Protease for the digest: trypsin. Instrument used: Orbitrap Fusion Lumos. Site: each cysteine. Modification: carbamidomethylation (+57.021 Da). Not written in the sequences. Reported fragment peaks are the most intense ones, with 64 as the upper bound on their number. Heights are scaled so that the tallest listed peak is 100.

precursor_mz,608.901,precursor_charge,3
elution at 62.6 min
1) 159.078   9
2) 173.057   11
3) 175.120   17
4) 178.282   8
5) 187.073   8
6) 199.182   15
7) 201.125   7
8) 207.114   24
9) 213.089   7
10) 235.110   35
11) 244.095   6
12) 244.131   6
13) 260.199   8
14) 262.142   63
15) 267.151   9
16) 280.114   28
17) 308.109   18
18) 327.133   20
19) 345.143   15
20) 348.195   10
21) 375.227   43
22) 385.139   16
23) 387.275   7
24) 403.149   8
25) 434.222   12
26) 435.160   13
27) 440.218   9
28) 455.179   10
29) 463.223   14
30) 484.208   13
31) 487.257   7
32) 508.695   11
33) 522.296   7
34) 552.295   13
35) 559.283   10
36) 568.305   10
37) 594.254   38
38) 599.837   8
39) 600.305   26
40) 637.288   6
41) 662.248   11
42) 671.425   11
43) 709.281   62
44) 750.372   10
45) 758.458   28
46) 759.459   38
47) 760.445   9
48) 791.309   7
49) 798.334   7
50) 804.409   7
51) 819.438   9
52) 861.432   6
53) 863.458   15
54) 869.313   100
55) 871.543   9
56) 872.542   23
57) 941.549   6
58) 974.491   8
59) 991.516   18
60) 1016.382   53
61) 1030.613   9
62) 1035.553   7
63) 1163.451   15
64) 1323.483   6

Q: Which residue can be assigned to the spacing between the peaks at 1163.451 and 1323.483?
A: Spacing 160.032 -> cysteine (C) with carbamidomethylation, residue mass 160.031.

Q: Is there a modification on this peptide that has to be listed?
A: Negative.

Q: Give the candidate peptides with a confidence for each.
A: GDETVCFFCDCCVR
Confidence: 99%

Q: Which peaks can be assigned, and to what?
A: 869.313 = y6, 709.281 = y5, 1016.382 = y7, 594.254 = y4, 175.120 = y1, 385.139 = b4-H2O, 1163.451 = y8, 484.208 = b5-H2O, 435.160 = y6++, 434.222 = y3, 662.248 = b6, 173.057 = b2, 508.695 = y7++, 455.179 = internal CFF, 403.149 = b4, 791.309 = b7-H2O, 1323.483 = y9